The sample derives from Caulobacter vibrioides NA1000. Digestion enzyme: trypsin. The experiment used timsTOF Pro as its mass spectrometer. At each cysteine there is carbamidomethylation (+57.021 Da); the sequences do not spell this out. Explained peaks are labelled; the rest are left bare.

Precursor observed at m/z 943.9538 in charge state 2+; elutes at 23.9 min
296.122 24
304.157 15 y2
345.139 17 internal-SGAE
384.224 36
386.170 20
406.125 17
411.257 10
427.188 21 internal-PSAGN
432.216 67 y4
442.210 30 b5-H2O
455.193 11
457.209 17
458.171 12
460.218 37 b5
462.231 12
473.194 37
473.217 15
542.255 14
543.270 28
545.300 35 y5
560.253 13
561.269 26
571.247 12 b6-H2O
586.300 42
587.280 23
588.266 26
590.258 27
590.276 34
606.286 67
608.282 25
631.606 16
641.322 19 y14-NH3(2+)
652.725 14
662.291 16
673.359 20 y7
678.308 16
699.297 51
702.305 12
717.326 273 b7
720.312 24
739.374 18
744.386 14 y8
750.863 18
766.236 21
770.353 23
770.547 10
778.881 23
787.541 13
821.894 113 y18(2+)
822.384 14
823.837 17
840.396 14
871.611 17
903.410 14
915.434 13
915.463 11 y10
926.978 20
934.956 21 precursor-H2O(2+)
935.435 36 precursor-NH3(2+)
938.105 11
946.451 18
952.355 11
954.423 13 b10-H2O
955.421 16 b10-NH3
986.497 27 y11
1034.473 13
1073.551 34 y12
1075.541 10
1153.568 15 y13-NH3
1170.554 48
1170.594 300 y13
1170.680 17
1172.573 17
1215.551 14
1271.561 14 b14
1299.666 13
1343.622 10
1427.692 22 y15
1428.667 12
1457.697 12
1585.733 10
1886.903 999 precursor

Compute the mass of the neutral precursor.
Evaluating 2 × (m/z − 1.00728) gives 1885.893 Da.

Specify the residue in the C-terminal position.
Arginine, i.e. R.

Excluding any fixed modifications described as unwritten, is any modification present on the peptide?
No.

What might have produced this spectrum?
MLSGAEQPSAGNAGAIGAER (confident)

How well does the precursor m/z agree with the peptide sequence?
Error in ppm: -1.2 (calculated m/z 943.9549).